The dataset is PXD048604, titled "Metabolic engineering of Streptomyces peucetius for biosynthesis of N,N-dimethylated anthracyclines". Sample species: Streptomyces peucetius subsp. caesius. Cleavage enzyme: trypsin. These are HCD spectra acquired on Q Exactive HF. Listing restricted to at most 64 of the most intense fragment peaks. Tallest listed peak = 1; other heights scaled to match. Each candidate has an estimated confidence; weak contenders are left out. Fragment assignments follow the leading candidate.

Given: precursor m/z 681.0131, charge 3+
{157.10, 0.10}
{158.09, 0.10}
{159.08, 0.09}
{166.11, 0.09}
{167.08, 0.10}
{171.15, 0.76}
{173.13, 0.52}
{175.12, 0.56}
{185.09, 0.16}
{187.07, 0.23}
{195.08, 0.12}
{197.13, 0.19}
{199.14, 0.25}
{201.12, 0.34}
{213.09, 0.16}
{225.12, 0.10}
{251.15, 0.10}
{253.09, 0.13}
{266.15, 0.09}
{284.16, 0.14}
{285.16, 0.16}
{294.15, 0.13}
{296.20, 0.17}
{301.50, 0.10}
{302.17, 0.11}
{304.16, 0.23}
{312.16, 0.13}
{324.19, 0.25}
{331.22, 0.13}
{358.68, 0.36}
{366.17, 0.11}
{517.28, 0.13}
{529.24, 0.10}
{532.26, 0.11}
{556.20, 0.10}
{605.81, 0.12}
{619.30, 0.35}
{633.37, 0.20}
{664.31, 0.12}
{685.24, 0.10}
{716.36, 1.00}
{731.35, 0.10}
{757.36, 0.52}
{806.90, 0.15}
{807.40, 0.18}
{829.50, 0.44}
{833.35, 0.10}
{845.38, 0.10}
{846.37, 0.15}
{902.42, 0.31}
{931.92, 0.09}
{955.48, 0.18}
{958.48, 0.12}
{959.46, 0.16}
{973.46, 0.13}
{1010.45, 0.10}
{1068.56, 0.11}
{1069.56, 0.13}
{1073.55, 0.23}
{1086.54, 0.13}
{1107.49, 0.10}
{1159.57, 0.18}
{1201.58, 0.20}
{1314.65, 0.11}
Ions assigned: y(1) (175.12); y(2) (304.16); y(4) (532.26); y(5) (619.30); y(6) (716.36); y(6)++ (358.68); y(8) (902.42); y(9) (973.46); y(10) (1086.54); y(11) (1201.58); y(12) (1314.65); b(2) (199.14); b(8) (955.48); b(9) (1068.56); y(1)-NH3 (158.09); a(2) (171.15); PSV-H2O internal (266.15); PSV internal (284.16); HLD internal (366.17); EYVH internal (529.24); b(9) isotope (1069.56)
Likeliest peptide: VVEYVHLDLAGEPSVEER (prob. 0.99)
Modified residues: none
Molecular formula: C90H141N23O31
Monoisotopic mass: 2040.0164 Da
Share of listed intensity explained: 43%
Bonds covered: 11 of 17
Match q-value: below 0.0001
Precursor neutral mass: 2040.017 Da
Stretches of unproven order: E3-H6, G11-E12, V15-E16